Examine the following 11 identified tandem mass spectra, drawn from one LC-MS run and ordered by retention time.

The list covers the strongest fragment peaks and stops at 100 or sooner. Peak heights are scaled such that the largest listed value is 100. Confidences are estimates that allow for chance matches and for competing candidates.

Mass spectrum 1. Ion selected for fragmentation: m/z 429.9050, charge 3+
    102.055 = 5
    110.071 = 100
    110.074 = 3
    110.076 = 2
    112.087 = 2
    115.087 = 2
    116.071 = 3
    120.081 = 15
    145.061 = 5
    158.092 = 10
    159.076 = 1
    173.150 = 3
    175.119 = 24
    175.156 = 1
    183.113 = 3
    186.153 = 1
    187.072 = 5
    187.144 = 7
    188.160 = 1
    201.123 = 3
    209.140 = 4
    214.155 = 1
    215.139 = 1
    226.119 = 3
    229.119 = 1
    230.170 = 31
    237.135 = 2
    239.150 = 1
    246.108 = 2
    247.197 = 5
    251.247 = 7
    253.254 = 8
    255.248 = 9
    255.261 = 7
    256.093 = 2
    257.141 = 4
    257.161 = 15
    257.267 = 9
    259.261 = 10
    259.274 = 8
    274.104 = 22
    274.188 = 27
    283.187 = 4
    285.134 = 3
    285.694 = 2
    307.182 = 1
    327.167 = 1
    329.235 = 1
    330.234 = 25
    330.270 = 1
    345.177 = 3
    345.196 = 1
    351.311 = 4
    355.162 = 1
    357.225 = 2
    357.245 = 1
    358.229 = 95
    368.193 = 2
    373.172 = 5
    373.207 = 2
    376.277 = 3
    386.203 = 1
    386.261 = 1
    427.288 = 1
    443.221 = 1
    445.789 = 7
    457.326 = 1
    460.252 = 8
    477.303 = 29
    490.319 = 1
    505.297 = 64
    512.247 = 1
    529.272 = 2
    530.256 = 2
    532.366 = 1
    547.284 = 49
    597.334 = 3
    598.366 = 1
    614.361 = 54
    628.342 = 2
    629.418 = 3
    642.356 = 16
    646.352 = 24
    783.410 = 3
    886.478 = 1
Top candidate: [+229.1629]-QFHVSGEVR
Certainty: almost certain
Alternative assignments: none
Chemical formula: C54[13C]4H91N16[15N]O16; Measured neutral mass: 1286.693 Da; Order taken from the database: G6-E7
Matched peaks:
imm H 110.071
b1 358.229
b2 505.297
a3 614.361
y5 547.284
whole tag 230.170
a2 477.303
y2 274.188
a1 330.234
y1 175.119
y6 646.352
internal-SGE 274.104
b3 642.356
imm F 120.081
y2-NH3 257.161
y1-NH3 158.092
y4 460.252
internal-GE 187.072
internal-VSGE 373.172
imm E 102.055
internal-SG 145.061
internal-HV-CO 209.140
internal-FH-CO 257.141
internal-FH 285.134
y7 783.410
internal-EV-CO 201.123
y6-H2O 628.342
internal-HV 237.135
imm R-NH3 112.087
y5-NH3 530.256
internal-SGE-H2O 256.093
y5-H2O 529.272
y4-NH3 443.221
internal-GE-CO 159.076
internal-EV 229.119
y3-NH3 386.203

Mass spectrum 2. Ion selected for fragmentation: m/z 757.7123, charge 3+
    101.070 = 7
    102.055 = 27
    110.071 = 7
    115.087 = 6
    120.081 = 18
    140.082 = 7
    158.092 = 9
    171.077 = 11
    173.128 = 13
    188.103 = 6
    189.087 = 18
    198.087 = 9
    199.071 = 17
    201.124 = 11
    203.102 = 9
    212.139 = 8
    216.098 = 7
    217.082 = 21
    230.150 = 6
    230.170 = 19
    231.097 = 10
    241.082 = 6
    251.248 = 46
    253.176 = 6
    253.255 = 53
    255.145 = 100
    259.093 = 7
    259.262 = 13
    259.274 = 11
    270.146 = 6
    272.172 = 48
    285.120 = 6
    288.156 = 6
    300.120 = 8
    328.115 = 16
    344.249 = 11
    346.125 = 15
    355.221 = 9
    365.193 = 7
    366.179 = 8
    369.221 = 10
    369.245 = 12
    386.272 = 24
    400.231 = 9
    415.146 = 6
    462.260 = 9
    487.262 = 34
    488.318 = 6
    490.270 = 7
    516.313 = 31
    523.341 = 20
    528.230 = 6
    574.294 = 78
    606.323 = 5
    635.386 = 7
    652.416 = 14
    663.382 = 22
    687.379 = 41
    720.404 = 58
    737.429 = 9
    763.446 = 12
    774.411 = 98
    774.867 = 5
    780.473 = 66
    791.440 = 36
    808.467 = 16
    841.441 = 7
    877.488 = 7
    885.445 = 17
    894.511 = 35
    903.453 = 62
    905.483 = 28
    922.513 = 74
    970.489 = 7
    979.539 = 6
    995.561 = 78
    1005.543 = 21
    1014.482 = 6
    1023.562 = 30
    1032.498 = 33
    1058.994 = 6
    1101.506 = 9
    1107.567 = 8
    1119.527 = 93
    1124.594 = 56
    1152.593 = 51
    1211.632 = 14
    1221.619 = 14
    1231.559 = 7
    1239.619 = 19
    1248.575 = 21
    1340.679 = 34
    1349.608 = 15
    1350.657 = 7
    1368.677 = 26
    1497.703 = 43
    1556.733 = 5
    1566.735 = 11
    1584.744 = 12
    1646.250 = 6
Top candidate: [+229.1629]-RFFGANTESEESLSSQPR
Certainty: almost certain
Alternative assignments: none
Chemical formula: C94[13C]4H152N27[15N]O34; Measured neutral mass: 2270.115 Da; Order taken from the database: F2-G4, P17-R18
Matched peaks:
y2-NH3 255.145
y7 774.411
y10 1119.527
y5 574.294
a7 995.561
b6 922.513
a5 780.473
y8 903.453
b4-NH3 720.404
b8 1152.593
y2 272.172
y6 687.379
b5-NH3 791.440
a6 894.511
a10 1340.679
y4 487.262
y9 1032.498
b2-NH3 516.313
b7 1023.562
b6-NH3 905.483
imm E 102.055
b10 1368.677
b1 386.272
b3-NH3 663.382
y11 1248.575
internal-ES 217.082
b7-H2O 1005.543
whole tag 230.170
internal-ES-CO 189.087
imm F 120.081
y8-H2O 885.445
internal-ES-H2O 199.071
internal-ESE-H2O 328.115
b5 808.467
y12 1349.608
internal-ESE 346.125
b9-H2O 1221.619
a3 652.416
internal-SL-CO 173.128
b12 1584.744
b12-H2O 1566.735
internal-SL 201.124
internal-TE 231.097
b4++ 369.221
internal-NT-H2O 198.087
y3 400.231
y1-NH3 158.092
b4 737.429
internal-TE-CO 203.102
imm Q 101.070
b10-H2O 1350.657
internal-EE 259.093
internal-NT 216.098
y9-H2O 1014.482
internal-SLS-H2O 270.146
internal-NT-CO 188.103
internal-EE-H2O 241.082
internal-SLS 288.156

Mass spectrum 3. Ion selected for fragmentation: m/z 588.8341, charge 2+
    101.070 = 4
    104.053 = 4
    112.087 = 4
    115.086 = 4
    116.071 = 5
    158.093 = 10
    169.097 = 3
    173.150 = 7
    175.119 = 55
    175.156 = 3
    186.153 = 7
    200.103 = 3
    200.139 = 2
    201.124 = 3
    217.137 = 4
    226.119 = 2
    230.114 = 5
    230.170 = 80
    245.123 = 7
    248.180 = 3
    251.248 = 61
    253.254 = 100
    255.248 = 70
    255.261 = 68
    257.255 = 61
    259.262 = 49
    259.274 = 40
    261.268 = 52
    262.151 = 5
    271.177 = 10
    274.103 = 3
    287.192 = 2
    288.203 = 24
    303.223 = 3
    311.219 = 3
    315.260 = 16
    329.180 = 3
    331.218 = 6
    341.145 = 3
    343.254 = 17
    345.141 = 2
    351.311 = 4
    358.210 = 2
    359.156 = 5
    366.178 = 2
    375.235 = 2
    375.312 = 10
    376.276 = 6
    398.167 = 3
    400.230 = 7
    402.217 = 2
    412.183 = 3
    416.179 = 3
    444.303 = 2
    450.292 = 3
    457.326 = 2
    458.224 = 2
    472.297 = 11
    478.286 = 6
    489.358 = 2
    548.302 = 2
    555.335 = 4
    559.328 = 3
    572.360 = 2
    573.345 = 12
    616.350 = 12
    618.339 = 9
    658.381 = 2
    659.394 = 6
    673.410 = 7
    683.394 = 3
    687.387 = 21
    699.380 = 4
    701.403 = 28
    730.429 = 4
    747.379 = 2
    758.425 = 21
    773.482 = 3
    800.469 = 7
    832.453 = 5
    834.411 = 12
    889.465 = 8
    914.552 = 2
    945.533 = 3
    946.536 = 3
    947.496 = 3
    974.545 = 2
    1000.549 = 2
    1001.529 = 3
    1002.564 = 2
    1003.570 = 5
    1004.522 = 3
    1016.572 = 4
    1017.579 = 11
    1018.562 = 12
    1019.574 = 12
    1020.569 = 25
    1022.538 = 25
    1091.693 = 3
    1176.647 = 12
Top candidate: [+229.1629]-ISEGAAMIR
Certainty: almost certain
Alternative assignments: none
Chemical formula: C47[13C]4H90N13[15N]O15S; Measured neutral mass: 1175.654 Da; Order taken from the database: none
Matched peaks:
whole tag 230.170
y1 175.119
y2 288.203
b6 758.425
b5 687.387
b1 343.254
a1 315.260
b4 616.350
y8 834.411
y1-NH3 158.093
y2-NH3 271.177
y6 618.339
b7 889.465
a5 659.394
a6 730.429
imm M 104.053
imm R-NH3 112.087
b3 559.328
y3-NH3 402.217
y7 747.379
Apparently also in the isolation window: [+229.1629]-LETQVLSR/2 at m/z 587.85, with y2 262.151, y3 375.235, b2 472.297, b3 573.345, b4 701.403, b5 800.469, y7 832.453

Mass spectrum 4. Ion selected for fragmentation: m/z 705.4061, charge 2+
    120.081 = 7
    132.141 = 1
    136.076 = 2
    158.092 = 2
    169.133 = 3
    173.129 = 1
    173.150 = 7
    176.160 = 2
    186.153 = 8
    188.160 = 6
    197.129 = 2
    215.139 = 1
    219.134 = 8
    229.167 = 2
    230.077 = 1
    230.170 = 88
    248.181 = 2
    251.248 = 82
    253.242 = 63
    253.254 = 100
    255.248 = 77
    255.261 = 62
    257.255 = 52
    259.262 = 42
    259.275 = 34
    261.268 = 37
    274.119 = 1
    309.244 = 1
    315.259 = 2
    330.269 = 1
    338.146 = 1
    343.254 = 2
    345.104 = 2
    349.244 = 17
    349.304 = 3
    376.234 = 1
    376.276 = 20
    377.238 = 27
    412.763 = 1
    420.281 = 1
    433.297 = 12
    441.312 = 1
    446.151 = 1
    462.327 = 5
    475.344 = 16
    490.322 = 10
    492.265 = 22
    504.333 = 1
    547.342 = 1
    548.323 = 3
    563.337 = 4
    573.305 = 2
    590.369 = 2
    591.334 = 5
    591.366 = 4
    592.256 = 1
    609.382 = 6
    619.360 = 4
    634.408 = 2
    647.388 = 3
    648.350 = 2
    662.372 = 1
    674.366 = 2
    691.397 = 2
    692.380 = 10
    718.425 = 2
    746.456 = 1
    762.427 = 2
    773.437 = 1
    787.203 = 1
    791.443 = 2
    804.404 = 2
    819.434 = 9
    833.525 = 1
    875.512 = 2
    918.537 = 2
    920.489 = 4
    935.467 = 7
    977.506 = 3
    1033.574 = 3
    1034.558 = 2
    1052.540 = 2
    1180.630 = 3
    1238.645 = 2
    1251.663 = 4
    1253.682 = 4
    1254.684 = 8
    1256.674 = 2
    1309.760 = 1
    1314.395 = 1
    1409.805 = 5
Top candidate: [+229.1629]-FDVTVADGK[+229.1629]
Certainty: highly likely
Alternative assignments: none
Chemical formula: C58[13C]8H106N12[15N]2O19; Measured neutral mass: 1408.798 Da; Order taken from the database: none
Matched peaks:
whole tag 230.170
b1 377.238
b2 492.265
y1 376.276
a1 349.244
y2 433.297
b4 692.380
imm F 120.081
precursor 1409.805
b3 591.334
y4 619.360
a3 563.337
b7 977.506
y8 1033.574
y3 548.323
b5 791.443
b4-H2O 674.366
y7 918.537
y5 718.425
b5-H2O 773.437

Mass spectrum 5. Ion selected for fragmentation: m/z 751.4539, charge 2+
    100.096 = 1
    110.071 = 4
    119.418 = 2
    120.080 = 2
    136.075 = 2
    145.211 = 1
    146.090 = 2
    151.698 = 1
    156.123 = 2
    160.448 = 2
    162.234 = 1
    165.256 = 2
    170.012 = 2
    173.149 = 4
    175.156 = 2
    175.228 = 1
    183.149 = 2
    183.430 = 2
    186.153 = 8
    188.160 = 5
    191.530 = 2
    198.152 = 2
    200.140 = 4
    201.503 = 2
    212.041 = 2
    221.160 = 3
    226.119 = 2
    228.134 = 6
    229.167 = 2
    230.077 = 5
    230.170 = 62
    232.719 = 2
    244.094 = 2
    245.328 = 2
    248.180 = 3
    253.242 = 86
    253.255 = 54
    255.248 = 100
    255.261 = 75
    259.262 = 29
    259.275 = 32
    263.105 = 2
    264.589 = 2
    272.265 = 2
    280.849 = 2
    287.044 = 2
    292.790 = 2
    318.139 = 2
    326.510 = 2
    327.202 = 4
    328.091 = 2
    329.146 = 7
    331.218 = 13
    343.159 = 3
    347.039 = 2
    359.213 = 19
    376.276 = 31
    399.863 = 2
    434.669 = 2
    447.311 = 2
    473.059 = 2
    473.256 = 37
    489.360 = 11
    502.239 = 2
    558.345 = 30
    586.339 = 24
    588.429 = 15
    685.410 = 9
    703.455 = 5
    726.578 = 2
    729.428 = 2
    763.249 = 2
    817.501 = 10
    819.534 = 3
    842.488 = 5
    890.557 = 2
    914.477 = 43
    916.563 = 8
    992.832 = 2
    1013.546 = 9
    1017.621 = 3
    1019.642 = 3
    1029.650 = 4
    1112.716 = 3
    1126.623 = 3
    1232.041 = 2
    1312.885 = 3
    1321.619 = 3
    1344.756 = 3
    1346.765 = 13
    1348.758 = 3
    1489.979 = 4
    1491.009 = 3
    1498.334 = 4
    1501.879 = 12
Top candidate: [+229.1629]-ENIVNDVIK[+229.1629]
Certainty: almost certain
Alternative assignments: none
Chemical formula: C61[13C]8H118N14[15N]2O20; Measured neutral mass: 1500.893 Da; Order taken from the database: none
Matched peaks:
whole tag 230.170
b6 914.477
b2 473.256
y1 376.276
a3 558.345
b3 586.339
b1 359.213
y3 588.429
a1 331.218
y2 489.360
y5 817.501
b7 1013.546
b4 685.410
y6 916.563
internal-VND 329.146
y4 703.455
y7 1029.650
internal-NIV 327.202
b8 1126.623

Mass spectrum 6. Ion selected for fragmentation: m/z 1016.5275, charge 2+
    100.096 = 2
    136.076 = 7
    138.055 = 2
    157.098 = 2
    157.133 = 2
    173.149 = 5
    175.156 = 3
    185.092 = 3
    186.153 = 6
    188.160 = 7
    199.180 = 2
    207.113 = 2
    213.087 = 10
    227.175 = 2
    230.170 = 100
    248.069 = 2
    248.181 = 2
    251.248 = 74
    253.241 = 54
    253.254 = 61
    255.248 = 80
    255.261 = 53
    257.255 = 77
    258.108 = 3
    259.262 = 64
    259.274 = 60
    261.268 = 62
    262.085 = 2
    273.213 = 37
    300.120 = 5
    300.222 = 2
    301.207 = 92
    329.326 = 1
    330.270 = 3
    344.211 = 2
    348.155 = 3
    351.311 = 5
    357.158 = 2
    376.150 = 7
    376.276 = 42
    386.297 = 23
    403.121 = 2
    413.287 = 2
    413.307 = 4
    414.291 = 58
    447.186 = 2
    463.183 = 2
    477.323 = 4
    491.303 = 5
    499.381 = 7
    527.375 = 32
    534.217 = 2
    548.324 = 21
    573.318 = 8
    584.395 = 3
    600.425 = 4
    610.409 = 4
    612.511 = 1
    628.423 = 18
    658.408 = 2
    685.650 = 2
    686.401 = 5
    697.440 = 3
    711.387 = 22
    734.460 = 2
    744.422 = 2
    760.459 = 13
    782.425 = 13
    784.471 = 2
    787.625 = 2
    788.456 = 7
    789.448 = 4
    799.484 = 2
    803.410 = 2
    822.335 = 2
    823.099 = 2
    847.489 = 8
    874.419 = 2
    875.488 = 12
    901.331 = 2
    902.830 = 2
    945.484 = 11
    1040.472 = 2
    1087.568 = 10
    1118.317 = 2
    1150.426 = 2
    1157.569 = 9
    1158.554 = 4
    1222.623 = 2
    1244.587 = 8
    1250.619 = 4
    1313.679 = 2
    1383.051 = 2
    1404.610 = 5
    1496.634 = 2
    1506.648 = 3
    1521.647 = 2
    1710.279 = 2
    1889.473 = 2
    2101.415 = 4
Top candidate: [+229.1629]-AILTC[+57.0215]SPDYAYGDK[+229.1629]
Certainty: almost certain
Alternative assignments: none
Chemical formula: C85[13C]8H144N18[15N]2O28S; Measured neutral mass: 2031.040 Da; Order taken from the database: P7-D8
Matched peaks:
whole tag 230.170
b1 301.207
b2 414.291
y1 376.276
a1 273.213
b3 527.375
a2 386.297
y4 711.387
y3 548.324
b4 628.423
y5 782.425
a5 760.459
b6 875.488
y6 945.484
b8 1087.568
y8 1157.569
a6 847.489
b5 788.456
internal-PDY 376.150
imm Y 136.076
a3 499.381
y2 491.303
internal-SPD 300.120
b4-H2O 610.409
a4 600.425
b9 1250.619
internal-PDYA 447.186
internal-SPDY 463.183

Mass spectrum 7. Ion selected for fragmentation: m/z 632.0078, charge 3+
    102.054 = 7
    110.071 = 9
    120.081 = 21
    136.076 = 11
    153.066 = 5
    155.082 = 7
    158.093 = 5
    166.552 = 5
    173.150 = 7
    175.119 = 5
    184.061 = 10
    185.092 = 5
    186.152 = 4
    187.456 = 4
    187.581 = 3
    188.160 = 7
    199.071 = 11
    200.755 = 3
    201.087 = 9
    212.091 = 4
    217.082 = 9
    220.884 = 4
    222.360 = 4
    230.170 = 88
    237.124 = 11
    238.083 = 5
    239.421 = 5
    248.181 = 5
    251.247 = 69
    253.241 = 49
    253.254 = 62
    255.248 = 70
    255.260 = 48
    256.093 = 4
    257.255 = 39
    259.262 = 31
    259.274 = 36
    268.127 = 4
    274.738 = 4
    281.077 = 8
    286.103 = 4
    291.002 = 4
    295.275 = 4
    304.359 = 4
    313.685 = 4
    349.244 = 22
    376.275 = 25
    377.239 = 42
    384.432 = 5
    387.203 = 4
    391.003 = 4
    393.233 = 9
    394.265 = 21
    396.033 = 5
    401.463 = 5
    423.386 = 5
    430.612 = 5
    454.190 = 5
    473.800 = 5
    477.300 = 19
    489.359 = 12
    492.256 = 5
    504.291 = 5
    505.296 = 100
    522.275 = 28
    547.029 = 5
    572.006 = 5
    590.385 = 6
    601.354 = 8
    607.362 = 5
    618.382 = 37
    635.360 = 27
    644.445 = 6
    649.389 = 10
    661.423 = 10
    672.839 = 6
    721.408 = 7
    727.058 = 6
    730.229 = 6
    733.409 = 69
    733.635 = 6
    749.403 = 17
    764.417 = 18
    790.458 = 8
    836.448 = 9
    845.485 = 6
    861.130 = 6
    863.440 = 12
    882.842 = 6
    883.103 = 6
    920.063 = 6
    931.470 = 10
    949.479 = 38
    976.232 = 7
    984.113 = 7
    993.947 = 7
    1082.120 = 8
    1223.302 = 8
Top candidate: [+229.1629]-YELNNLGPDC[+57.0215]IK[+229.1629]
Certainty: highly likely
Alternative assignments: none
Chemical formula: C78[13C]8H138N18[15N]2O25S; Measured neutral mass: 1893.002 Da; Order taken from the database: L6-P8
Matched peaks:
whole tag 230.170
b2 522.275
b3 635.360
y1 376.275
y4 764.417
b4 749.403
y2 489.359
b5 863.440
imm Y 136.076
y3 649.389
b1 393.233
a4 721.408
imm E 102.054
a3 607.362

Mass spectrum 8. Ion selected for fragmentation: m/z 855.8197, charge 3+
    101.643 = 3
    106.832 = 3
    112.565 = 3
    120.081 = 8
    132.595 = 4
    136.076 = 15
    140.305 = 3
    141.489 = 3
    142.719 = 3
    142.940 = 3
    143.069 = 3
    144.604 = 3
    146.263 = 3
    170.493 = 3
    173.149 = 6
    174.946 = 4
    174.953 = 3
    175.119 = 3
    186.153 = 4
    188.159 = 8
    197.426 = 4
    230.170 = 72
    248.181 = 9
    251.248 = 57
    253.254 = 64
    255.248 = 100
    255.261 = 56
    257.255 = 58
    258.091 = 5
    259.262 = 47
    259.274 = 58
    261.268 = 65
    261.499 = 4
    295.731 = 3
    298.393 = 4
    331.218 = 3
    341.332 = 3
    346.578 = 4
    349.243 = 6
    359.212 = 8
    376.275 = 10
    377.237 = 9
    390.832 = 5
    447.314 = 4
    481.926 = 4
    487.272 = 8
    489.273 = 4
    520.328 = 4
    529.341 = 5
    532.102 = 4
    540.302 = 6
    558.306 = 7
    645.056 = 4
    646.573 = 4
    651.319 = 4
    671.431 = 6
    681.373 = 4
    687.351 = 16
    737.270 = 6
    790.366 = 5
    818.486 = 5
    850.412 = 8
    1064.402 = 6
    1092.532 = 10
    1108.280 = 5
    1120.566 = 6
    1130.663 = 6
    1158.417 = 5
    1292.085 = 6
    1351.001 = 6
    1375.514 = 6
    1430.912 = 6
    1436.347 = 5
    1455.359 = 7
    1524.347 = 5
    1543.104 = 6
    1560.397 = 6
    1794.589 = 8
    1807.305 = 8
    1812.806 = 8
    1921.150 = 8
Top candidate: [+229.1629]-EQAEYLEALNK[+229.1629]EELAK[+229.1629]
Certainty: highly likely
Alternative assignments: none
Chemical formula: C106[13C]12H192N23[15N]3O36; Measured neutral mass: 2564.437 Da; Order taken from the database: L6-E7, A8-K11, E12-L14
Matched peaks:
whole tag 230.170
b4 687.351
imm Y 136.076
b7 1092.532
y1 376.275
b1 359.212
b5 850.412
b2 487.272
b3 558.306
b3-H2O 540.302
y4-H2O 671.431
y5 818.486
y2 447.314
a1 331.218

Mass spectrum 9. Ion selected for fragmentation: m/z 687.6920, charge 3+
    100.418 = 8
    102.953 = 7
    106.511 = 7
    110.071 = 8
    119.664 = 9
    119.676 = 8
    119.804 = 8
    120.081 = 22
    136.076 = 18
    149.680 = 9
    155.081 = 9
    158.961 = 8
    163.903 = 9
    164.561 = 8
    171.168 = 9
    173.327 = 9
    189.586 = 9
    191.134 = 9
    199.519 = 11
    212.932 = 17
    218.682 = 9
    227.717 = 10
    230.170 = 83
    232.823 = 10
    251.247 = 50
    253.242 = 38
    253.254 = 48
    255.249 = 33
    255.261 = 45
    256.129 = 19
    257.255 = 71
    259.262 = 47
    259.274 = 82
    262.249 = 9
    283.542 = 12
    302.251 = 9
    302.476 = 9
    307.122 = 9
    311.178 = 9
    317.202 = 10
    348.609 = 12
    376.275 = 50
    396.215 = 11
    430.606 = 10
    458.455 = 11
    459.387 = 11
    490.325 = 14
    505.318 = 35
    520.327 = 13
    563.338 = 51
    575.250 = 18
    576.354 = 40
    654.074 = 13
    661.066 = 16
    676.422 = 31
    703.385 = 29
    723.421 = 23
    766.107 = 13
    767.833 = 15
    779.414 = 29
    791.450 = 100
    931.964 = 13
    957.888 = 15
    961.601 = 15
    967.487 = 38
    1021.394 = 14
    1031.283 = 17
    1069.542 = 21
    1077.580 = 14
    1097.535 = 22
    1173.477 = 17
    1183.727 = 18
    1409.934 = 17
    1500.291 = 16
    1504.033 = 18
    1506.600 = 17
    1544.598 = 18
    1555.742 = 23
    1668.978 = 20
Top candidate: [+229.1629]-SFVLDPGTMYDTEK[+229.1629]
Certainty: highly likely
Alternative assignments: none
Chemical formula: C87[13C]8H147N17[15N]2O29S; Measured neutral mass: 2060.054 Da; Order taken from the database: F2-V3, P6-T12
Matched peaks:
b5 791.450
whole tag 230.170
b3 563.338
y1 376.275
y2 505.318
b4 676.422
y4-H2O 703.385
imm F 120.081
internal-PGT 256.129
imm Y 136.076
b1 317.202

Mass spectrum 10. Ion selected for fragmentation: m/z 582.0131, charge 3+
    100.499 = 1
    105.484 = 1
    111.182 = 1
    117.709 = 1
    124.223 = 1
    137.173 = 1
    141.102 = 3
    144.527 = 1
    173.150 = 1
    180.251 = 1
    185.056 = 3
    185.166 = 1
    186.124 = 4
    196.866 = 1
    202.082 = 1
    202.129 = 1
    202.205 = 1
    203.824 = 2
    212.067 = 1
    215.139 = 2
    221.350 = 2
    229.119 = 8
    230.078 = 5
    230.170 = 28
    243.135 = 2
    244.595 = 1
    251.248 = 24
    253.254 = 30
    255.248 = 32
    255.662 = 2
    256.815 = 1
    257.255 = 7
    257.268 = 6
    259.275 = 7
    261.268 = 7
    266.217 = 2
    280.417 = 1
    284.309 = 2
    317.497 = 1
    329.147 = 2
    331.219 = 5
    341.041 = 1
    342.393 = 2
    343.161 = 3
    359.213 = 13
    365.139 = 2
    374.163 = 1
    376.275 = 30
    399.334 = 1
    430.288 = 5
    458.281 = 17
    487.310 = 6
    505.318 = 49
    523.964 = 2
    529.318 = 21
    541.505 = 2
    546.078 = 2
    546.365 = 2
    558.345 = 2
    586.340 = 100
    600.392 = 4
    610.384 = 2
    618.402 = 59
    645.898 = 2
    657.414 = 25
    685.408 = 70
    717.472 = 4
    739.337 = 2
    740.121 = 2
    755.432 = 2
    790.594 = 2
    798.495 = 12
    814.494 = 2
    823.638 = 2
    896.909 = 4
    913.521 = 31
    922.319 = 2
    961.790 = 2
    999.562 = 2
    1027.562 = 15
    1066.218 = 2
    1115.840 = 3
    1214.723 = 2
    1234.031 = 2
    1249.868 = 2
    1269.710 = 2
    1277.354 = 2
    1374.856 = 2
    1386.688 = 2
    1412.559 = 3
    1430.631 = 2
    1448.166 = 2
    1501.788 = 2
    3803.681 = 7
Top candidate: [+229.1629]-EVAGVLDNVLEK[+229.1629]
Certainty: almost certain
Alternative assignments: none
Chemical formula: C72[13C]8H136N16[15N]2O24; Measured neutral mass: 1743.017 Da; Order taken from the database: none
Matched peaks:
b4 586.340
b5 685.408
y3 618.402
y2 505.318
b7 913.521
y1 376.275
whole tag 230.170
a5 657.414
b3 529.318
b2 458.281
b8 1027.562
b1 359.213
b6 798.495
internal-LD 229.119
y2-H2O 487.310
a2 430.288
internal-DN 230.078
a1 331.219
y4 717.472
y3-H2O 600.392
internal-LDN 343.161
a4 558.345
internal-DNV 329.147
a8 999.562
internal-LE 243.135
y5-NH3 814.494
internal-LE-CO 215.139
internal-DN-CO 202.082

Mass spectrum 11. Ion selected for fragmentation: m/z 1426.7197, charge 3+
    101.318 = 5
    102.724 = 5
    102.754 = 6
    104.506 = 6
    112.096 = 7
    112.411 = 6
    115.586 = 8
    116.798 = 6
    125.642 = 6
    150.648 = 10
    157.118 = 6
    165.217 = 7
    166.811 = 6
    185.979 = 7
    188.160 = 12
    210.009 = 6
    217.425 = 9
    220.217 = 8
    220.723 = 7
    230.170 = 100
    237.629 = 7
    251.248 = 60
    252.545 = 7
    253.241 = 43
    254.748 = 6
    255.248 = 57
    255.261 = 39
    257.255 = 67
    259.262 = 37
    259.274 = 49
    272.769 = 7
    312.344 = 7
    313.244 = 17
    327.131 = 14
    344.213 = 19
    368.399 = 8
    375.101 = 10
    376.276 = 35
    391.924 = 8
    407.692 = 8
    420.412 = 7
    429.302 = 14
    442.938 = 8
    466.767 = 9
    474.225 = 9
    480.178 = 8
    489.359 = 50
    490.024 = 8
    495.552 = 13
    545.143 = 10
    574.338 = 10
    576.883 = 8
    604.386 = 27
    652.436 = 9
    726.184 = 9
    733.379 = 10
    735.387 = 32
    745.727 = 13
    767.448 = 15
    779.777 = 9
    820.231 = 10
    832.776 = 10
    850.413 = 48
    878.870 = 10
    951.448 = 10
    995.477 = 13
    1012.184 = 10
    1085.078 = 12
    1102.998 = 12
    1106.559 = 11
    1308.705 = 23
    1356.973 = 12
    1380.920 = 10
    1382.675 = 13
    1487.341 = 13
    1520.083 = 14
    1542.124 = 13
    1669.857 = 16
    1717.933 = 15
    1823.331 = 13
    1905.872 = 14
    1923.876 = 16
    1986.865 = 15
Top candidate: [+229.1629]-NLYDDTK[+229.1629]PINTELTVDPNDGSLDFNM[+15.9949]NYDIK[+229.1629]
Certainty: highly likely
Alternative assignments: none
Chemical formula: C179[13C]12H296N41[15N]3O64S; Measured neutral mass: 4277.137 Da; Order taken from the database: L2-D4, T6-K7, P8-N27
Matched peaks:
whole tag 230.170
y2 489.359
b5 850.413
y1 376.276
b4 735.387
y3 604.386
b7 1308.705
b1 344.213
y4 767.448
a2 429.302
internal-DPN 327.131
internal-DTK[+229.1629] 574.338

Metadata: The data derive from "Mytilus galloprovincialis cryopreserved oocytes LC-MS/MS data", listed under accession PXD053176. Sample from Mytilus galloprovincialis. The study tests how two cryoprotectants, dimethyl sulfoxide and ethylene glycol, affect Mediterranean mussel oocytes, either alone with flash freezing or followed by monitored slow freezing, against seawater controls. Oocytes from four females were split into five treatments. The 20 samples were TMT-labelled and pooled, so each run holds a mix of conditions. The sample: material: oocytes; multiplexed conditions: seawater control, DMSO 1.5 M, ethylene glycol 1.5 M, each cryoprotectant with flash freezing or monitored slow freezing; fraction: 4. The peptides come from proteins digested with trypsin. Run on LTQ Orbitrap Elite.